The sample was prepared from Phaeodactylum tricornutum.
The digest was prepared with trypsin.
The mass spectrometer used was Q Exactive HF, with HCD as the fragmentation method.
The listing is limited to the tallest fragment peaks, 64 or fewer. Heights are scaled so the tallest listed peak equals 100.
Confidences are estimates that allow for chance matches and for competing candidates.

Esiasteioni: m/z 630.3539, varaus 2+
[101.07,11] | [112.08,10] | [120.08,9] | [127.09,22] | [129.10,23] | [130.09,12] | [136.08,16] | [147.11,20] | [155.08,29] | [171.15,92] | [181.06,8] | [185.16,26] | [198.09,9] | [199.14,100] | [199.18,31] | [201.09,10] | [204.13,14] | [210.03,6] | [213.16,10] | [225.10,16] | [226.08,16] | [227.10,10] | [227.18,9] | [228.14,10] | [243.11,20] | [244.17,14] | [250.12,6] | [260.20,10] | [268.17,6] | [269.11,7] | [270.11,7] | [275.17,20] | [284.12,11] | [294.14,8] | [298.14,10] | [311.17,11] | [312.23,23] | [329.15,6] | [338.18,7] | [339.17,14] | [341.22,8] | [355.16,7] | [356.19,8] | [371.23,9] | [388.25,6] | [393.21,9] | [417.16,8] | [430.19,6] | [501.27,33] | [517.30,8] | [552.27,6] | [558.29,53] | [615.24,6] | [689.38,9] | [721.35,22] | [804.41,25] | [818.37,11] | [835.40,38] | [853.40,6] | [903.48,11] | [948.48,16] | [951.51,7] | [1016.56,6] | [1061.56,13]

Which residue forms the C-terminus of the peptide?
Lysine, i.e. K.

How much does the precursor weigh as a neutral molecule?
1258.693 Da, from (m/z − 1.00728) × 2.

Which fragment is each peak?
127.09	internal GP-CO
129.10	y1-H2O
130.09	y1-NH3
136.08	imm Y
147.11	y1
155.08	internal GP
171.15	a2
185.16	internal VL-CO
199.14	b2
199.18	internal LI-CO
201.09	internal EA
204.13	y2
213.16	internal VL
227.10	internal PE
227.18	internal LI
228.14	internal IN
275.17	y3
284.12	internal GPE
298.14	internal PEA
312.23	b3
341.22	internal LIN
355.16	internal GPEA
501.27	y5
558.29	y6
721.35	y7
818.37	y8-NH3
835.40	y8
948.48	y9
1061.56	y10

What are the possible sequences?
1) VVLINYGPEAGK 99%
Probably mixed in: QNLVDTAEQLK [z=2] - b2 243.11, y2 260.20, b3 356.19, y3 388.25, y4 517.30, y6 689.38, y7 804.41, y8 903.48, y9 1016.56